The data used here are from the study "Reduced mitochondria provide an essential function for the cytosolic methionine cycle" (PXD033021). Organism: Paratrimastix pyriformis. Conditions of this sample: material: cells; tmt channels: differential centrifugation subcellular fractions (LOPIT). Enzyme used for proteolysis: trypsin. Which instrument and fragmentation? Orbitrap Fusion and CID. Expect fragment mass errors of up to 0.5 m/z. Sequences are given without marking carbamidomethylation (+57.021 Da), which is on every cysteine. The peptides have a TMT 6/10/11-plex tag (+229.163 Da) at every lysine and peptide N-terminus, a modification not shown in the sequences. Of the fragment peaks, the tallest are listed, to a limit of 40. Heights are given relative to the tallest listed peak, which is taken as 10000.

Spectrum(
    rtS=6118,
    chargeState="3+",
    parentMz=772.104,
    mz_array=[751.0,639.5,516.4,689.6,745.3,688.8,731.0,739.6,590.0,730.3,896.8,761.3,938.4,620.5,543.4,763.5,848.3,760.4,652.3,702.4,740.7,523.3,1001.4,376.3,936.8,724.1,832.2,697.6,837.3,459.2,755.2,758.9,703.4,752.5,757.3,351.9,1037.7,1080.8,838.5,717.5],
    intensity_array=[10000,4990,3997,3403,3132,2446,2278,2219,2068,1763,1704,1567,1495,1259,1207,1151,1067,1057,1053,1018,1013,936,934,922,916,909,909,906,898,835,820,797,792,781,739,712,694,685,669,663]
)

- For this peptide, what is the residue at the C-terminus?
  Lysine [K].

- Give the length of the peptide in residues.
  14 amino acid residues.

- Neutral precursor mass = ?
  2313.290 Da, calculated as (m/z − 1.00728) × 3.

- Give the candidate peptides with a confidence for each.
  {"KDTIDFVVTANEM(+15.99)K": "99%"}

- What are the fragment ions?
  351.9 (b2++) | 376.3 (y1+) | 516.4 (b5++) | 523.3 (y2+) | 590.0 (b6++) | 639.5 (b7++) | 652.3 (y3+) | 688.8 (b8++) | 702.4 (b2+) | 739.6 (b9++) | 832.2 (b11++) | 837.3 (y5+) | 896.8 (b12++) | 938.4 (y6+) | 1037.7 (y7+)

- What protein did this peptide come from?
  Fe-hydrogenase (PAPYR_6388, A0ABQ8UFD4), residues 376 to 389; number of other genes with the same peptide: 1.

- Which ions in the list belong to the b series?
  b2, b5, b6, b7, b8, b9, b11 and b12.

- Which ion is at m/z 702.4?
  Ion: b2+. m/z: 702.4. Corresponds to the first 2 residues (KD), charge 1+.